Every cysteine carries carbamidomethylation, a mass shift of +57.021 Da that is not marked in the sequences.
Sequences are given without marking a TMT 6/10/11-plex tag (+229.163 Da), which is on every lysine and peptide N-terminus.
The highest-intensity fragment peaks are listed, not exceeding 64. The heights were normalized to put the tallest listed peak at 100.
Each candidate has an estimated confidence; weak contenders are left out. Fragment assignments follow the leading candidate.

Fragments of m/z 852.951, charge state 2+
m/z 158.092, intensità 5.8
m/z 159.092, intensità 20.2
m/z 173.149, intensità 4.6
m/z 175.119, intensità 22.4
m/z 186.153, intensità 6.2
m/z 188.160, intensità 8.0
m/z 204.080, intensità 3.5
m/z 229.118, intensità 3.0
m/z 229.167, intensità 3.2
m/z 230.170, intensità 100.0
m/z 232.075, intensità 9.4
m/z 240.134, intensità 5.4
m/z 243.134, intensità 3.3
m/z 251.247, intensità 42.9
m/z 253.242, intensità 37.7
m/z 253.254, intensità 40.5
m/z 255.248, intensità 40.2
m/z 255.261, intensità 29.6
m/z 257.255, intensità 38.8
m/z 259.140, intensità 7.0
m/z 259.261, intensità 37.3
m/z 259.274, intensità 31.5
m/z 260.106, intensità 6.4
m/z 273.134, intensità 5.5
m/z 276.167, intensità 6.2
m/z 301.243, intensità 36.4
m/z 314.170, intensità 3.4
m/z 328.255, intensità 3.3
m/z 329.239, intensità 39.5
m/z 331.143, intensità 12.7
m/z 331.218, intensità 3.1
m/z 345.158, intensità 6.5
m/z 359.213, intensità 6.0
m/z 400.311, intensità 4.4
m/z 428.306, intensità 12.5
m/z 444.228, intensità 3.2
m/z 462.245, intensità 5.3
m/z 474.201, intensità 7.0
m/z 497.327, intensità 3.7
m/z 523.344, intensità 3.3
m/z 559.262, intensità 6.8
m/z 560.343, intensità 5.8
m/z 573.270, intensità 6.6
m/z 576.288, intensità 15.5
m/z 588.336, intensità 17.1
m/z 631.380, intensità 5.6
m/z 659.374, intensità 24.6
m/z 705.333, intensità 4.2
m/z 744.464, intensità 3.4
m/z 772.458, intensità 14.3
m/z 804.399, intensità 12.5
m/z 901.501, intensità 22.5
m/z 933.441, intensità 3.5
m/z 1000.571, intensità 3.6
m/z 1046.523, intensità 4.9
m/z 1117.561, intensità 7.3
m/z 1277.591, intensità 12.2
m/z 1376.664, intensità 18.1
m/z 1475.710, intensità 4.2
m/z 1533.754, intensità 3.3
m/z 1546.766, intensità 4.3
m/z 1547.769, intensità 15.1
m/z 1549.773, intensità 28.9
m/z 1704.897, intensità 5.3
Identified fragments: 175.119 y1 +R, 276.167 y2 +T, 462.245 y3 +W, 576.288 y4 +N, 705.333 y5 +E, 804.399 y6 +V, 933.441 y7 +E, 1046.523 y8 +I, 1117.561 y9 +A, 1277.591 y10 +C, 1376.664 y11 +V, 329.239 b1 +V, 428.306 b2 +V, 588.336 b3 +C, 659.374 b4 +A, 772.458 b5 +I, 901.501 b6 +E, 1000.571 b7 +V, 158.092 y1-17, 259.140 y2-17, 559.262 y4-17, 301.243 a1, 400.311 a2, 560.343 a3, 631.380 a4, 744.464 a5, 1704.897 precursor, 314.170 internal-AIE, 331.143 internal-VCA, 345.158 internal-CAI, 444.228 internal-VCAI, 474.201 internal-CAIE, 159.092 W immonium, 230.170 tag ion
Putative peptide: VVCAIEVENWTR, very strong
Elemental formula: C72[13C]4H122N19[15N]O22S
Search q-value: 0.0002
Species: Mytilus galloprovincialis
Neutral mass: 1703.887 Da

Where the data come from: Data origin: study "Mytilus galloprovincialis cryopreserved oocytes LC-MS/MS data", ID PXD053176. Species of origin: Mytilus galloprovincialis. Recorded for this sample: material: oocytes; multiplexed conditions: seawater control, DMSO 1.5 M, ethylene glycol 1.5 M, each cryoprotectant with flash freezing or monitored slow freezing; fraction: 5. Enzymatic digestion was performed using trypsin. Acquisition was done on LTQ Orbitrap Elite.